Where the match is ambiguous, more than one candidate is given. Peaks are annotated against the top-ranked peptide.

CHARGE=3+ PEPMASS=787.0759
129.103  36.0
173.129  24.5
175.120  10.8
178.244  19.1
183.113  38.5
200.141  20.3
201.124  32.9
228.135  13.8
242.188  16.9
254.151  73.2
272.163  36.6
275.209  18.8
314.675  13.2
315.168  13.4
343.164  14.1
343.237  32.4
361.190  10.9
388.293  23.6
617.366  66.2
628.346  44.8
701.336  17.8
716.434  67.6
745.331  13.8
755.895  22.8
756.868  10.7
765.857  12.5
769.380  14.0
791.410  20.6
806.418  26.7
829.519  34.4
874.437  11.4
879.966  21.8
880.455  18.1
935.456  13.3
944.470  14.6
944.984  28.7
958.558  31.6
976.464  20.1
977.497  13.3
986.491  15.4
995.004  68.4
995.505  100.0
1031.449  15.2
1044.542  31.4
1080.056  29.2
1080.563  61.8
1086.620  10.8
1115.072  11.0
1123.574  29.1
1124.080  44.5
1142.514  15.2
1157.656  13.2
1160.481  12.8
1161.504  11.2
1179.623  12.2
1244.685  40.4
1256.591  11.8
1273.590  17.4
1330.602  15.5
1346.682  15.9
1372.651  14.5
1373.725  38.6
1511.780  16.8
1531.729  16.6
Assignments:
| m/z | ion |
|---|---|
| 275.209 | y2 |
| 388.293 | y3 |
| 617.366 | y6 |
| 716.434 | y7 |
| 829.519 | y8 |
| 958.558 | y9 |
| 1086.620 | y10 |
| 1157.656 | y11 |
| 1244.685 | y12 |
| 1373.725 | y13 |
| 755.895 | y14++ |
| 806.418 | y15++ |
| 879.966 | y16++ |
| 944.470 | y17++ |
| 995.004 | y18++ |
| 1044.542 | y19++ |
| 1080.056 | y20++ |
| 1123.574 | y21++ |
| 201.124 | b2 |
| 272.163 | b3 |
| 986.491 | b9 |
| 1273.590 | b12 |
| 701.336 | b13++ |
| 765.857 | b14++ |
| 129.103 | y1-H2O |
| 935.456 | y17-H2O++ |
| 1115.072 | y21-NH3++ |
| 183.113 | b2-H2O |
| 254.151 | b3-H2O |
| 173.129 | a2 |
| 242.188 | internal LK |
| 343.164 | internal GGDL |
| 995.505 | y18++ M+1 |
| 1080.563 | y20++ M+1 |
| 1124.080 | y21++ M+1 |
Possible peptides: {"LSAVTEFTHESAQEIVGGDLKK": "99%"}
Monoisotopic mass: 2358.2067 Da
Precursor error: -0.4 ppm
Intensity explained: 70%
Cleavages seen: 18 of 21
Protein: Protein disulfide-isomerase 1 (pdi-1, Q17967)
Protein positions: 234-255
Neutral mass: 2358.206 Da

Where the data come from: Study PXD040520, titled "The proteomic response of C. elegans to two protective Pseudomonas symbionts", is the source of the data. Source organism: Caenorhabditis elegans. The digesting enzyme was trypsin. Fragmentation was carried out by HCD, with Orbitrap Fusion Lumos as the instrument.